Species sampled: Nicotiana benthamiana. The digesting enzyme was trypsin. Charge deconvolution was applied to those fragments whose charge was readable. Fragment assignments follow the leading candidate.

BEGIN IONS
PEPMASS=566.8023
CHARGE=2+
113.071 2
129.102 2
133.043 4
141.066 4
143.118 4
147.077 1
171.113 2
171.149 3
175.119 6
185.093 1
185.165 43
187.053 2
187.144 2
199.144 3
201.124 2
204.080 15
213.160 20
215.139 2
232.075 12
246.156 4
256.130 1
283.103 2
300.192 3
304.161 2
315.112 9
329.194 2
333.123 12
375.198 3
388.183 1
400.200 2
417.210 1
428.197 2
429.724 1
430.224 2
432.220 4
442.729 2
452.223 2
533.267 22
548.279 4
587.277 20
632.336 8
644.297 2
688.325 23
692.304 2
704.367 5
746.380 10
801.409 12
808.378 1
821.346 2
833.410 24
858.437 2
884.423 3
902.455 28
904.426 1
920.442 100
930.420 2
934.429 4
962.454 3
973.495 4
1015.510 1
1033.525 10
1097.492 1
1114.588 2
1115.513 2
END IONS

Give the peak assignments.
{"175.119": "y1+", "185.165": "a2+", "201.124": "LS internal", "213.160": "b2+", "300.192": "b3+", "304.161": "y2+", "388.183": "SSNV internal", "417.210": "y7++", "432.220": "y3+", "533.267": "y4+", "632.336": "y5+", "746.380": "y6+", "833.410": "y7+", "920.442": "y8+", "1015.510": "y9-H2O+", "1033.525": "y9+"}

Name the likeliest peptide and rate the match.
VLSSNVTQER, very high, 99%

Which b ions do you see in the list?
b2 and b3.